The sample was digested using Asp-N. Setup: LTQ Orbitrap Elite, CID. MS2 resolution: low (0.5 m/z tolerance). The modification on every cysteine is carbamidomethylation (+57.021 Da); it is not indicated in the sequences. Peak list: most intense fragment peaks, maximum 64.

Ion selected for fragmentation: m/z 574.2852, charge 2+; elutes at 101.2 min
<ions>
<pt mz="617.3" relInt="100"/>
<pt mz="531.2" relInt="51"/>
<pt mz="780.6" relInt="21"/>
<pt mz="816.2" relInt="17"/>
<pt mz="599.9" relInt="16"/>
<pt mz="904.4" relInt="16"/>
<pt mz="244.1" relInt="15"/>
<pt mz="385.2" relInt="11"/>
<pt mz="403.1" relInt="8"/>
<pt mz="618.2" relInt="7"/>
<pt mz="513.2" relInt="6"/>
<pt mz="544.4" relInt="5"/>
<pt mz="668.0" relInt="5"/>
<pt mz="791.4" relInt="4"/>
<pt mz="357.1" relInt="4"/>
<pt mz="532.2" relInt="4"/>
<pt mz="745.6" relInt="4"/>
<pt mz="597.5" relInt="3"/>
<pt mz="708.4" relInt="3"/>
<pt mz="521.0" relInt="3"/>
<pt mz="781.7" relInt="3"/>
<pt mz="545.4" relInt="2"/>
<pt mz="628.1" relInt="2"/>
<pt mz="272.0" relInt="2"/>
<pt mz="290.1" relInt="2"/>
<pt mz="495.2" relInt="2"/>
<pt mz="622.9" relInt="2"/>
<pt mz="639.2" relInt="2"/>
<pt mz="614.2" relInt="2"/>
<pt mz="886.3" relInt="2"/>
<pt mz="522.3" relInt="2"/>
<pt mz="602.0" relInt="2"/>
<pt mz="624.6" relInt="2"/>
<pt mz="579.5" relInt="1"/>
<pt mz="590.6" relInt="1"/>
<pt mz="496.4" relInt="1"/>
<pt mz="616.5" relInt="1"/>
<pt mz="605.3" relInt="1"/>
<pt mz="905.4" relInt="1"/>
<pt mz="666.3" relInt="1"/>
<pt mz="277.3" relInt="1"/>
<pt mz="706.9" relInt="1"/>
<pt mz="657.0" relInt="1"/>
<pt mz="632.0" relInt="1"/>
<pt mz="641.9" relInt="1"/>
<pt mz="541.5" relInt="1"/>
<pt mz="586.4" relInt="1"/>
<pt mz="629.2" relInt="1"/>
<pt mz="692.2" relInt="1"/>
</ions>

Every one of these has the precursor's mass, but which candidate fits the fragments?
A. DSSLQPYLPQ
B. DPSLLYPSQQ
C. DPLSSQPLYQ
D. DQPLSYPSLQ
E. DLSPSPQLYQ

A, which is DSSLQPYLPQ.

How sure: 0.99
Annotated peaks:
y2+: 244.1
b3-H2O+: 272.0
b3+: 290.1
y3+: 357.1
b4-H2O+: 385.2
b4+: 403.1
b5-H2O+: 513.2
b5+: 531.2
b5+ iso1: 532.2
y5+: 617.3
y5+ iso1: 618.2
b7+: 791.4
b8+: 904.4
b8+ iso1: 905.4